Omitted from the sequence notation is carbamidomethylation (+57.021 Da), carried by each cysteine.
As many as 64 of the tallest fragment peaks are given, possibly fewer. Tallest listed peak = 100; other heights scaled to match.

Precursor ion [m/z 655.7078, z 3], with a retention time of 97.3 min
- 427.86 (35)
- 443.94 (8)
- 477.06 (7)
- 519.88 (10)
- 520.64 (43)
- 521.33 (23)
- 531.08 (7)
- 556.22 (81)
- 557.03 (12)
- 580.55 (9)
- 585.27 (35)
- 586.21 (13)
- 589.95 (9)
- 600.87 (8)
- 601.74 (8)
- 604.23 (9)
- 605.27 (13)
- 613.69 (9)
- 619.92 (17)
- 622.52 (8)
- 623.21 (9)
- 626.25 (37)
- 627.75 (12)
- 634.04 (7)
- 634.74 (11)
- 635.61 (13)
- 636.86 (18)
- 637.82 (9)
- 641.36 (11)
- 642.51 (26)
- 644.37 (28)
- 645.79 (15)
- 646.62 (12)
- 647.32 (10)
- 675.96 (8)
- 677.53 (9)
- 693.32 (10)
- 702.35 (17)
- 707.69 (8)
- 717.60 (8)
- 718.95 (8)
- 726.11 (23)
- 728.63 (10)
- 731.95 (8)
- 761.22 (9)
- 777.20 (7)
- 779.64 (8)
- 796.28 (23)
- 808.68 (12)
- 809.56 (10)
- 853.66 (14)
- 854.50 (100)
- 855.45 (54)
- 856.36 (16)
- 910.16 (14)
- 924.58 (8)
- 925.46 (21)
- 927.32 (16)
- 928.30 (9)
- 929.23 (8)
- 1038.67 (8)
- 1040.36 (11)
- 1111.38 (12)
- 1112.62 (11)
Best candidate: IN[Deamidated]QDPQVMLAPLISIALK - possible or INQDPQ[Deamidated]VMLAPLISIALK - unlikely or INQ[Deamidated]DPQVMLAPLISIALK - unlikely
The site of the modification is ambiguous.
Neutral mass: 1964.102 Da
Annotated peaks under the best match: 854.50 y8 | 556.22 b10^2+ | 855.45 y8 isotope | 520.64 b9^2+ | 427.86 y8^2+ | 585.27 y11^2+ | 644.37 y6 | 796.28 b7 | 925.46 y9 | 927.32 b8 | 853.66 b16^2+ | 910.16 b17^2+ | 1111.38 b10 | 634.74 y12^2+ | 1040.36 b9 | 519.88 y10^2+ | 761.22 b14^2+ | 928.30 b8 isotope | 1038.67 y10

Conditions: Protease: trypsin. MS2 fragmentation method: CID. Low-resolution MS/MS; allow 0.5 m/z on fragment masses.